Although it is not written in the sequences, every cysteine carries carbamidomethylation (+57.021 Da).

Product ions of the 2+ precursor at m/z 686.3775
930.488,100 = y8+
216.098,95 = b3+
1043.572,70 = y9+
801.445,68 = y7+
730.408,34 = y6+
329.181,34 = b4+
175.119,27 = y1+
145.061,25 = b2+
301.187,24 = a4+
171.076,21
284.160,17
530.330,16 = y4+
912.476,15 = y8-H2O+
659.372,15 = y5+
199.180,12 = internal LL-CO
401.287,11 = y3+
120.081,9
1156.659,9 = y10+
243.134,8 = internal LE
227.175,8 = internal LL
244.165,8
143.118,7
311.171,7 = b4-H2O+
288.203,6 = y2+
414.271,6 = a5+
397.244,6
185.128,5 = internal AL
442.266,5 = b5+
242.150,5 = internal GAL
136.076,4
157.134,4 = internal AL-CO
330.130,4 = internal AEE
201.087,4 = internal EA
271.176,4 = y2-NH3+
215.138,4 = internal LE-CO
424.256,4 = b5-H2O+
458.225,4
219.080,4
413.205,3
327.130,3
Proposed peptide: SGALLEAAEELLR - 99%
Mods: none | Molecular formula: C59H102N16O21 | Theoretical neutral mass: 1370.7405 Da | Precursor error: -0.1 ppm | Explained intensity: 88% | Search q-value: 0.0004 | Precursor neutral mass: 1370.740 Da | Peptide ends: one end was not made by the enzyme | Order taken from the database: S1-G2

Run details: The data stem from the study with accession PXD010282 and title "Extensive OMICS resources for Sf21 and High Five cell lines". The study's record names Spodoptera frugiperda and Trichoplusia ni. The sample: strain: Sf21; material: cells; extract: tryptic peptides, high pH reversed-phase prefractionated; method: MaxQuant Andromeda peak list, HCD FTMS. Proteins were subjected to digestion with trypsin. Fragments with a clear isotope pattern were recalculated as singly charged ions.